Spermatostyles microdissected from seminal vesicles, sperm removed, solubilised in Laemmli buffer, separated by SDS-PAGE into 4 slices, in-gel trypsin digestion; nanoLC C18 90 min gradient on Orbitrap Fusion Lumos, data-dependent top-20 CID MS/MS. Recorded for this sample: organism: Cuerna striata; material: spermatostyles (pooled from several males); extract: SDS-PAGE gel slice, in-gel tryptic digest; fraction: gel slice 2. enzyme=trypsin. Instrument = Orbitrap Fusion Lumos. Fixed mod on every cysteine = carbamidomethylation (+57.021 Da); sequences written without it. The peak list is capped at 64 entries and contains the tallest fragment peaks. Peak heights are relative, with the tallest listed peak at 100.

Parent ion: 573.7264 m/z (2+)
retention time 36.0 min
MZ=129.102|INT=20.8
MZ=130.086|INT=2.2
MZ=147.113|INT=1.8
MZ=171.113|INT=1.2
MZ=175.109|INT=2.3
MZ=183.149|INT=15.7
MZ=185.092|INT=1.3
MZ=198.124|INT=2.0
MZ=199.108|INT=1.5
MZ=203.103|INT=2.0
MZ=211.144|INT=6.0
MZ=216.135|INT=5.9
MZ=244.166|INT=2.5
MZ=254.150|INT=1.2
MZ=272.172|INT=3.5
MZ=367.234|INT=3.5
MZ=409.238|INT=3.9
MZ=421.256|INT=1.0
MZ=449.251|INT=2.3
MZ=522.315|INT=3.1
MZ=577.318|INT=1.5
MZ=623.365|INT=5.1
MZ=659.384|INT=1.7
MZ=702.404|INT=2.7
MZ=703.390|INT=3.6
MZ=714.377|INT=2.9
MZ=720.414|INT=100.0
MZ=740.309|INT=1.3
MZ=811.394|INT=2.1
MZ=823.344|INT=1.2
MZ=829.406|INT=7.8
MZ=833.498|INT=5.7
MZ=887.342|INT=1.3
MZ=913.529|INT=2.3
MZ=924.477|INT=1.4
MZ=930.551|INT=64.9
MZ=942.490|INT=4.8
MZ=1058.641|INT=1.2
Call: VCM[+15.9949]DEDFSK
Confidence: 0.90
Lower-ranked matches: -
PTMs: oxidation on M3
Molecular formula: C46H71N11O19S2
Calculated mass: 1145.4369 Da
Error: +1.2 ppm
Measured neutral mass: 1145.438 Da
Peaks accounted for:
y1-H2O 129.102
y1-NH3 130.086
y1 147.113
y2-H2O 216.135
y6 740.309
y7-CH4SO 823.344
y7 887.342
Further peaks fit a co-eluting peptide: SKPIPTLHPR (2+), giving y2 272.172, y4 522.315, y5 623.365, y6 720.414, y7 833.498, y8 930.551, y9 1058.641